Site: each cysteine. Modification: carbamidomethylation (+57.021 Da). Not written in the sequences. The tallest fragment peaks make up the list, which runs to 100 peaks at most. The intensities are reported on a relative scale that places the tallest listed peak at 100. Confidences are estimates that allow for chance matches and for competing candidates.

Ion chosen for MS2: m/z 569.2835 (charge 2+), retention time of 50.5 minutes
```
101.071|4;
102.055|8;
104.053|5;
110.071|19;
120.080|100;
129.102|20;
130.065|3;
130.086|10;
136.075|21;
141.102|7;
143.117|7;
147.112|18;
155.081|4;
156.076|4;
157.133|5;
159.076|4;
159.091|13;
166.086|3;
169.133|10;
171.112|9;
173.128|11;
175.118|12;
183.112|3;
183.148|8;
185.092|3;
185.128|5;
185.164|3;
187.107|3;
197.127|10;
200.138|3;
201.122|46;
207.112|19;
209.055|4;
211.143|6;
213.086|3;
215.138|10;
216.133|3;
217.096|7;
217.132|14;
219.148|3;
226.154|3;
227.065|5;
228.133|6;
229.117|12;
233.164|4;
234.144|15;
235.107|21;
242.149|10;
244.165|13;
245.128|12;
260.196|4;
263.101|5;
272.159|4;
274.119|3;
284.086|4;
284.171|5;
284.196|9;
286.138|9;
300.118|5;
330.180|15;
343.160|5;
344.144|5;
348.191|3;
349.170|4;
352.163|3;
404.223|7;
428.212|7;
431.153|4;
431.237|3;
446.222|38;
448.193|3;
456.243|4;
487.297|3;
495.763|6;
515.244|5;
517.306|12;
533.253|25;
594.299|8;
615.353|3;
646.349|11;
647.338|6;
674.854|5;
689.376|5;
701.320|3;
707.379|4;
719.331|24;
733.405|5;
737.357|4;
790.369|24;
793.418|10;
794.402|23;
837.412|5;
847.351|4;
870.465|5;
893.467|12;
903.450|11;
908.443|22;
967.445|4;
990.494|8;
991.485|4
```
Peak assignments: 147.112 = y1, 234.144 = y2, 349.170 = y3, 446.222 = y4, 533.253 = y5, 719.331 = y6, 790.369 = y7, 903.450 = y8, 235.107 = b2, 348.191 = b3, 129.102 = y1-H2O, 130.086 = y1-NH3, 216.133 = y2-H2O, 428.212 = y4-H2O, 515.244 = y5-H2O, 701.320 = y6-H2O, 217.096 = b2-H2O, 330.180 = b3-H2O, 207.112 = a2, 272.159 = int SLA, 300.118 = int SPD, 120.080 = immonium F, 159.091 = immonium W
Ranking:
1) FSLAWSPDSK (99%)
Molecular formula: C53H76N12O16 | Calculated monoisotopic mass: 1136.5502 Da | Mass error: +2.0 ppm | From protein: Actin-interacting protein 1 (LOC116298675, A0A6P8ICY5) | Order not shown by the fragments: F1-S2

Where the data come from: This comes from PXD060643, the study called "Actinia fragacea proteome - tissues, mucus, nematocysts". Source species: Actinia fragacea. Sample conditions: extract: SDT buffer protein extract, trypsin digest. The sample was digested using trypsin. Recorded on Q Exactive HF.